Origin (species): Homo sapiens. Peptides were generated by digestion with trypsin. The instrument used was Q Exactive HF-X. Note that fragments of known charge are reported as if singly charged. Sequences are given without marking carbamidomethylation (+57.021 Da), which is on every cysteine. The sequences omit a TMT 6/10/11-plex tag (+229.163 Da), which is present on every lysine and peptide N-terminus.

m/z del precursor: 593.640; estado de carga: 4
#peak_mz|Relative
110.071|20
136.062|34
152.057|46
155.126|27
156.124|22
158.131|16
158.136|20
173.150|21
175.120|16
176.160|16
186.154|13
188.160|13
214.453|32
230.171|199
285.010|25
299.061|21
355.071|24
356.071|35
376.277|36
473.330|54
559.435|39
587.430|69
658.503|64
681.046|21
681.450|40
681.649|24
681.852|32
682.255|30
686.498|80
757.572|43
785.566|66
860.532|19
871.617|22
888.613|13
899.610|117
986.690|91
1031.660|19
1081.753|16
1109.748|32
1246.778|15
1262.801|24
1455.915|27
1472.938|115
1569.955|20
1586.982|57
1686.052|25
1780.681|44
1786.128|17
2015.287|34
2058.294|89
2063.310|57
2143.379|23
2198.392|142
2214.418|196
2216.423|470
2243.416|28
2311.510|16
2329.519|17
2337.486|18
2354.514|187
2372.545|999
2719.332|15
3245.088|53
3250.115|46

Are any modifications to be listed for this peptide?
Modifications to report: none.

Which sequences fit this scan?
* KVVNPLFEKRPK: 99%

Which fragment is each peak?
y1 at 376.28, y2 at 473.33, y4 at 986.69, y6 at 1262.80, y8 at 1472.94, y9 at 1586.98, y10 at 1686.05, b1 at 587.43, b2 at 686.50, b3 at 785.57, b4 at 899.61, b6 at 1109.75, y8-NH3 at 1455.92, y9-NH3 at 1569.96, a1 at 559.44, a2 at 658.50, a3 at 757.57, a4 at 871.62, a6 at 1081.75, tag ion at 230.17

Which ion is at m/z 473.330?
It is y2 at m/z 473.330: the last 2 residues (PK), charge 1+.

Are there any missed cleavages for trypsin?
No cut occurred after K1 and K9, so the count is 2.

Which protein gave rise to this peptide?
Large ribosomal subunit protein eL8 (RPL7A, P62424), residues 26 to 37.

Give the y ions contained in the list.
y1, y2, y4, y6, y8, y9 and y10.